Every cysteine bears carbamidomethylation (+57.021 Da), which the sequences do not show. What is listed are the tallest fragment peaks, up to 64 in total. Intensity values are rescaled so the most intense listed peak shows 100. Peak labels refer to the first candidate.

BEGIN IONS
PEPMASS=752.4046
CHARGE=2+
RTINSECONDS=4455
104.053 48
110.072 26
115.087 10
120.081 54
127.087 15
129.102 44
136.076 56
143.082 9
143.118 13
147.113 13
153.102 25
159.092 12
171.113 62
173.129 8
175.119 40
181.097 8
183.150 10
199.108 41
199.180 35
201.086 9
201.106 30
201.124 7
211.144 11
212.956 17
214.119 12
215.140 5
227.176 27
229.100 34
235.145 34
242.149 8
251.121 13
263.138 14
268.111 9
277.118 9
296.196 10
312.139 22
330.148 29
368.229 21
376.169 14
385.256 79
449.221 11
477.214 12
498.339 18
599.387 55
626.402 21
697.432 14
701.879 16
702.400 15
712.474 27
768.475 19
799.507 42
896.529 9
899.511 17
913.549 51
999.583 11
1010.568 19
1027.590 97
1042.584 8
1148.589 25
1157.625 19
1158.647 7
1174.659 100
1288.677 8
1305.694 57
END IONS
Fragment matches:
- y10+, 1174.659
- y9+, 1027.590
- y3+, 385.256
- a2+, 171.113
- y11+, 1305.694
- y5+, 599.387
- imm(F), 120.081
- y8+, 913.549
- imm(M), 104.053
- y7+, 799.507
- b2+, 199.108
- y1+, 175.119
- int. PM, 229.100
- int. PM-CO, 201.106
- b3+, 330.148
- y6+, 712.474
- b3-H2O+, 312.139
- y3-NH3+, 368.229
- y10-NH3+, 1157.625
- y9-NH3+, 1010.568
- y4+, 498.339
- y12++, 701.879
- int. PMF, 376.169
- b4+, 477.214
- a4+, 449.221
- int. LP, 211.144
- int. LP-CO, 183.150
- y11-NH3+, 1288.677
- b2-H2O+, 181.097
- int. SI-CO, 173.129
- int. SI, 201.124
- int. IT, 215.140
Possible peptides: {"TPMFNNSITLPIR": 0.99}
Chemical formula: C67H110N18O19S | Precursor error: +2.1 ppm | Intensity explained: 65% | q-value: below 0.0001 | Order not fixed by the main ion series: P11-I12

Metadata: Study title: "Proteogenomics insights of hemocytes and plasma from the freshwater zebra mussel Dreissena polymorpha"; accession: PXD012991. Sample: Dreissena polymorpha. Protease used: trypsin. The peptides were measured on Q Exactive.